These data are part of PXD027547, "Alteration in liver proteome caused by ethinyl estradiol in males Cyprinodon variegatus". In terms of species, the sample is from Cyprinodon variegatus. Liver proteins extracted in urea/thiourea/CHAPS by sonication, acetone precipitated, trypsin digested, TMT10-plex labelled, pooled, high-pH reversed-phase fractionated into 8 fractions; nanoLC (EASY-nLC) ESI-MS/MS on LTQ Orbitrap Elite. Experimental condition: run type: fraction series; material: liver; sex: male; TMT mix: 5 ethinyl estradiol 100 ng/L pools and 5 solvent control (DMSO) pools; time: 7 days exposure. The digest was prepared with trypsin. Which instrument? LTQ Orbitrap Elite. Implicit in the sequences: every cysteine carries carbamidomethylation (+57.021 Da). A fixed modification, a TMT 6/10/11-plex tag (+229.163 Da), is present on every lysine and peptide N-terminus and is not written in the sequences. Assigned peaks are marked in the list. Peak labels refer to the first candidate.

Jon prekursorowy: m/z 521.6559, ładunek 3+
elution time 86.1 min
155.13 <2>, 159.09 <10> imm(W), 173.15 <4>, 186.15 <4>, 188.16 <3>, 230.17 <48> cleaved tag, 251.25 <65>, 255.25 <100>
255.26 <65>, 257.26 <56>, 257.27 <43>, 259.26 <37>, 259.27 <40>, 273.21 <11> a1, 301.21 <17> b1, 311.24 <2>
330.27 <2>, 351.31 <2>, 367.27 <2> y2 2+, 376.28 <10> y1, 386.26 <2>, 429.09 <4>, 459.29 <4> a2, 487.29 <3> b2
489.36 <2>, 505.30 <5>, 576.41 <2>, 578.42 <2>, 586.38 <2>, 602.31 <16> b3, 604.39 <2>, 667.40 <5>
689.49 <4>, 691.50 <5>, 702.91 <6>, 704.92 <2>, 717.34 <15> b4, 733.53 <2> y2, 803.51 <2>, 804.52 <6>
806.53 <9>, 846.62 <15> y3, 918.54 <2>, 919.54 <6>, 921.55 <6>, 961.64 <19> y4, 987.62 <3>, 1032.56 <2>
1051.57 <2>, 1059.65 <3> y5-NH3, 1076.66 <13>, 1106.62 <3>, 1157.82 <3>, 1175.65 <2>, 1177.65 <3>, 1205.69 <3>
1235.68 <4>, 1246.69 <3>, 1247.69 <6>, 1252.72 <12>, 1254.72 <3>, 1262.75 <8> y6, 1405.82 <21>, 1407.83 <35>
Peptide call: AWN(deam)DIKK, probability 0.99
Molecular formula: C64[13C]12H122N13[15N]3O18
Precursor mass error: +1.4 ppm
Explained intensity: 23%
Observed mass: 1561.946 Da
Stretches of unproven order: none